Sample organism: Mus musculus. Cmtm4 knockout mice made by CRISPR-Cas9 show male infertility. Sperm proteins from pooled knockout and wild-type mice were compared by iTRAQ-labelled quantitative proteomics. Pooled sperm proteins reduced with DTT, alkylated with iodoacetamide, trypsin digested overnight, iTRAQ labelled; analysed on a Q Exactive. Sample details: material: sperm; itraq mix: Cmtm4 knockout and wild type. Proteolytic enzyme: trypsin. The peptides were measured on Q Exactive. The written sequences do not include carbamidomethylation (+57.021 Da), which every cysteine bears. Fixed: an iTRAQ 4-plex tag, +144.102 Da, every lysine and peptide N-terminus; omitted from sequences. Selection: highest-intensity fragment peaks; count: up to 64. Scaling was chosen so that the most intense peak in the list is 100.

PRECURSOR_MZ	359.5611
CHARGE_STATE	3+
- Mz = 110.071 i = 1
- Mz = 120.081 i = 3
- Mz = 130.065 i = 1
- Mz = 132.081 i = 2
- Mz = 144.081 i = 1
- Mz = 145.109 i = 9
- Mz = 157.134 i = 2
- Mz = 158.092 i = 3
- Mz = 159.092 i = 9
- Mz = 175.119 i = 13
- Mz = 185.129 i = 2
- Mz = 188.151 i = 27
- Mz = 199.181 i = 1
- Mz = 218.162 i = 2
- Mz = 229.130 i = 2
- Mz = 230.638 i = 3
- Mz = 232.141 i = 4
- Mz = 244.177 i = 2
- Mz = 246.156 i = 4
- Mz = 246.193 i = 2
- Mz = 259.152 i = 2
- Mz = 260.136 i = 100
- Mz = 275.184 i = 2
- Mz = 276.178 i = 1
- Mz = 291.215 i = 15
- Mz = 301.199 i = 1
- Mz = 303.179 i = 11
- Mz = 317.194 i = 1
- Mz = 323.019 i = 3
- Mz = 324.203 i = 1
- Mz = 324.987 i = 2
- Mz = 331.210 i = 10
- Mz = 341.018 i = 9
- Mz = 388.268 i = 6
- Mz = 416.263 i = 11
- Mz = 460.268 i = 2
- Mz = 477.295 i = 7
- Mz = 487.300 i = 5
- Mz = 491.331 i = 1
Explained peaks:
ion	m/z
y1 +K	291.215
y2 +W	477.295
y4²⁺ +AL	331.210
b1 +S	232.141
b2 +A	303.179
b3 +I	416.263
b4 +A	487.300
y2-NH3	460.268
y2-NH3²⁺	230.638
a2	275.184
a3	388.268
imm(W)	159.092
intact tag	145.109
Best match: SAIALWK (98%)
Modifications: only the fixed ones
Monoisotopic mass: 1075.6634 Da
Precursor mass error: -1.7 ppm
Intensity explained: 33%
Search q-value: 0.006
From protein: Phospholipase B1, membrane-associated (Plb1, Q3TTY0)
Residues: 668-674
Measured neutral mass: 1075.661 Da
Order taken from the database: none